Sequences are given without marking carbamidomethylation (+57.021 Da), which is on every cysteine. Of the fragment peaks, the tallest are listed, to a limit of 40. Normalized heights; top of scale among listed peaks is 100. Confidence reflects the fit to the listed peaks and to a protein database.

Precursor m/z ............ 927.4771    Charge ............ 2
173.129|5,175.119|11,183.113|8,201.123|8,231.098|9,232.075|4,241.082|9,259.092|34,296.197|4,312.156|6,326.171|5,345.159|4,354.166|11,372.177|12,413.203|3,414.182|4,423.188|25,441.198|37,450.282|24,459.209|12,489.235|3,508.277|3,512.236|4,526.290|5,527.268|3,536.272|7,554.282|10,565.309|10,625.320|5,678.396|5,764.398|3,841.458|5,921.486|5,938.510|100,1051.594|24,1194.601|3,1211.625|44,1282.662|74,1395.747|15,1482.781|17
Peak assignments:
175.119 y1
450.282 y3
565.309 y4
678.396 y5
841.458 y6
938.510 y7
1051.594 y8
1211.625 y9
1282.662 y10
1395.747 y11
1482.781 y12
259.092 b2
372.177 b3
459.209 b4
921.486 y7-NH3
1194.601 y9-NH3
241.082 b2-H2O
354.166 b3-H2O
441.198 b4-H2O
554.282 b5-H2O
625.320 b6-H2O
231.098 a2
173.129 int LS-CO
183.113 int LS-H2O
201.123 int LS
232.075 int AC
345.159 int IAC
489.235 int PYID
764.398 int PYIDFK
Plausible peptides: {"EELSIACLPYIDFKR": 0.99}
Modifications: only the fixed ones; Chemical formula: C84H132N20O25S; Calculated monoisotopic mass: 1852.9393 Da; Precursor neutral mass: 1852.940 Da

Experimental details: How were the ions fragmented? By HCD. These are synthetic peptides, not a digest.